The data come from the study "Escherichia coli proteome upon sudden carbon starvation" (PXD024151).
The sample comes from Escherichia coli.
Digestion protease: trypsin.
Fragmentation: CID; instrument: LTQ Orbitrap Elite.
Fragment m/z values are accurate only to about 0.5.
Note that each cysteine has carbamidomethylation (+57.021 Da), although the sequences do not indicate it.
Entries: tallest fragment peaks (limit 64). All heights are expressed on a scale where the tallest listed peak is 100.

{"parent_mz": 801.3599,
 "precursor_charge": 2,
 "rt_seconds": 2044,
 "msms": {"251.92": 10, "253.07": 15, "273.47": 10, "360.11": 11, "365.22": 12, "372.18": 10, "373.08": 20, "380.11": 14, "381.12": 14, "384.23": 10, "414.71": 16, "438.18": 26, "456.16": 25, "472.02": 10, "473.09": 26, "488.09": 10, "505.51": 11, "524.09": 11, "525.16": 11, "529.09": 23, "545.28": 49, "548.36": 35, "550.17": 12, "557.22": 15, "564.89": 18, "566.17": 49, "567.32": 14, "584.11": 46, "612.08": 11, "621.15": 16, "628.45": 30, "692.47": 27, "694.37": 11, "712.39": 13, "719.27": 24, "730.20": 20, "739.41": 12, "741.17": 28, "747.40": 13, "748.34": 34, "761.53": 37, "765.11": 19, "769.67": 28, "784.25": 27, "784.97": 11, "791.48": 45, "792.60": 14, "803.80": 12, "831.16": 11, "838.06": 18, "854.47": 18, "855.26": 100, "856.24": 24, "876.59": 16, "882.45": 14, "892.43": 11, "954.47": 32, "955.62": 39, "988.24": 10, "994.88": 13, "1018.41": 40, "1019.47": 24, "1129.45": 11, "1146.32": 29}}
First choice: (pyro)-QTDKQYYM(ox)NQQR
Posterior probability: 90%
Other possibilities: none
Modified residues: cyclisation to pyroglutamate on the N-terminus and oxidation on M8 | Calculated mass: 1600.6940 Da | Share of listed intensity explained: 36% | Bond coverage: 5 of 11 | Protein: Phosphoethanolamine transferase EptC (eptC, P0CB39) | Protein positions: 346-357 | Protein's organism: Escherichia coli | Precursor neutral mass: 1600.705 Da | Order taken from the database: Q1-K4, N9-R12
Assigned peaks:
y6	855.26
y4	545.28
b5-H2O	566.17
b5	584.11
y7	1018.41
y8	1146.32
y5	692.47
b4-H2O	438.18
b4	456.16
y7 iso1	1019.47
y6 iso1	856.24
b6-NH3	730.20
b6	747.40
y8-NH3	1129.45
b7-H2O	892.43